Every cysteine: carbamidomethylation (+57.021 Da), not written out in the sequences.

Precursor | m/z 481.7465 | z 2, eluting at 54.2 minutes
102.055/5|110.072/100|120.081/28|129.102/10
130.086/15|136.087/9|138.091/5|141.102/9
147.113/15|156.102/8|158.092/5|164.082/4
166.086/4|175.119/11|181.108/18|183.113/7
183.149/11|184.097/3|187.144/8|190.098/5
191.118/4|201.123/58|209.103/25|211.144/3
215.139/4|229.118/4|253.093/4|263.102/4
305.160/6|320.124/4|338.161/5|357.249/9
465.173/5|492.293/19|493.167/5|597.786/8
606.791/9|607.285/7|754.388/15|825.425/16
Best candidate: HAFDGLFR
Estimated probability: 98%
Alternatives: none found
Mods: none; Elemental formula: C45H63N13O11; Monoisotopic mass: 961.4770 Da; Share of listed intensity explained: 52%; Bonds covered: 4 of 7; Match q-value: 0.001; Source protein: Bm5009 (bma-slc-25a10, A0A0K0JH57); Position in protein: 156-163; Observed mass: 961.478 Da
Ions assigned:
  175.119 y1 +R
  492.293 y4 +GLF
  754.388 y6 +FD
  825.425 y7 +A
  209.103 b2 +HA
  158.092 y1-NH3
  305.160 y2-NH3
  338.161 b3-H2O
  181.108 a2
  263.102 int(FD)
  320.124 int(FDG)
  110.072 imm. H
  120.081 imm. F

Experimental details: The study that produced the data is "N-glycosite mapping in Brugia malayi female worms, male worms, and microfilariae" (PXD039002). Origin (species): Brugia malayi. Sample conditions: material: microfilariae; time: microfilariae; treatment: PNGase F deglycosylation in 18O water; extract: total tryptic peptides (no enrichment). Proteolysis was carried out with trypsin. Acquisition details: instrument Q Exactive, fragmentation HCD.